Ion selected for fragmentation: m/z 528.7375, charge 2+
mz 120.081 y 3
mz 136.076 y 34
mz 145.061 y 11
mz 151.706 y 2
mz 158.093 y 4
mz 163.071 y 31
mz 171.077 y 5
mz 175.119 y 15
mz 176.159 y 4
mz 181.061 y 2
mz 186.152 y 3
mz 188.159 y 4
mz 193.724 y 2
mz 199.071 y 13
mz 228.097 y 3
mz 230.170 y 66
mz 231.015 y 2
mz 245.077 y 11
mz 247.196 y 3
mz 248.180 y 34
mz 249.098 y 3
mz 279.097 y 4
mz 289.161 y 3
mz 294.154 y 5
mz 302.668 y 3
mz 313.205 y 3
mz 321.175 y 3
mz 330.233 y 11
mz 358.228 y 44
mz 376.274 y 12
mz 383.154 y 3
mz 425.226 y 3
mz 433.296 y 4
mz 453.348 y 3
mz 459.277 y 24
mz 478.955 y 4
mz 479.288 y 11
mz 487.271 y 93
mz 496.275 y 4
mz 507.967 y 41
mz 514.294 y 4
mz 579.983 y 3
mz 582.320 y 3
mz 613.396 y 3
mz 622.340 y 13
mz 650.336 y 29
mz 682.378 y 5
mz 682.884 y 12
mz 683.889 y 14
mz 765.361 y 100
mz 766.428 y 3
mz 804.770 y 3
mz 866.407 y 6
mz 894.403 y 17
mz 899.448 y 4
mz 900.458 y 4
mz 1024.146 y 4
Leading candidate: (tmt)-QEYDESG
Match confidence: fairly confident, 85%
Competing matches: n/a
Formula: C41[13C]4H66N9[15N]O19
Theoretical neutral mass: 1055.4610 Da
Precursor mass error: -0.5 ppm
Matched intensity: 65%
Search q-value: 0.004
Cleavage: one end was not made by the enzyme
Order not fixed by the main ion series: S6-G7
Peak annotations:
765.361 → b4
487.271 → b2
230.170 → intact tag
358.228 → b1
136.076 → immonium Y
163.071 → y2
650.336 → b3
459.277 → a2
894.403 → b5
622.340 → a3
145.061 → y2-H2O
245.077 → internal DE
330.233 → a1
866.407 → a5
279.097 → internal YD

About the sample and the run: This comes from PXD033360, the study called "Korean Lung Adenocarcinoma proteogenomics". Material from Homo sapiens was analysed. Conditions of this sample: material: lung tissue; clinical group: never-smoker lung adenocarcinoma without EGFR or ALK alteration; extract: tryptic peptides, high-pH reversed-phase fraction, global proteome; fraction: 14. The sample was digested using trypsin. Tandem mass spectra were obtained on Q Exactive by means of HCD fragmentation.